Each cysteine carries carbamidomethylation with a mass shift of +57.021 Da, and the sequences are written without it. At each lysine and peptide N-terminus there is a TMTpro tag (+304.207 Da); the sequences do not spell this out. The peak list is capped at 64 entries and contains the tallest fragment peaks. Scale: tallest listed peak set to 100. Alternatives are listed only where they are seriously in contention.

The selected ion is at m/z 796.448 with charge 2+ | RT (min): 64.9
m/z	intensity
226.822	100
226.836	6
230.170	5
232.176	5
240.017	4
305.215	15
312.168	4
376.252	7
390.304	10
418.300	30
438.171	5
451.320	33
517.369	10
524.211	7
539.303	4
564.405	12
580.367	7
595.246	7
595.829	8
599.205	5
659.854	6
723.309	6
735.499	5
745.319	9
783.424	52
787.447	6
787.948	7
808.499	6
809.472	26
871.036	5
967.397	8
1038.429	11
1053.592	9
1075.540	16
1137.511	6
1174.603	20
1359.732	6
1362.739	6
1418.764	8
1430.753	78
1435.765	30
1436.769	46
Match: LVYEPFHAGVR (prob. 99%)
Mods: only the fixed ones | Molecular formula: C69[13C]7H115N17[15N]2O18 | Bond coverage: 6 of 10 | Protein match: Putative formiminoglutamase (Bd1603, Q6MMM4) | Location: 137-147
Assignments:
305.215 intact tag
390.304 a(1)
418.300 b(1)
517.369 b(2)
539.303 y(5)
595.829 b(7)++
659.854 b(9)++
783.424 y(7)
787.447 prec-H2O++
787.948 prec-NH3++
809.472 b(4)
1053.592 b(6)
1075.540 y(9)
1174.603 y(10)

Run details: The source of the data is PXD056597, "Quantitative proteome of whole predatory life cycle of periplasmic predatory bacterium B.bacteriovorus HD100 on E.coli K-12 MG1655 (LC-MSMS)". Species sampled: Bdellovibrio bacteriovorus HD100. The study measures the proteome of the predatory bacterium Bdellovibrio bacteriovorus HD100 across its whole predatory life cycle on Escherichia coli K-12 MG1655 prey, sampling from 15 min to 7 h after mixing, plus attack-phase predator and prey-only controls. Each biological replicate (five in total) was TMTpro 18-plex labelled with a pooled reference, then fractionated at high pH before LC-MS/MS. Cleavage enzyme: trypsin. For these measurements the instrument was Orbitrap Fusion Lumos.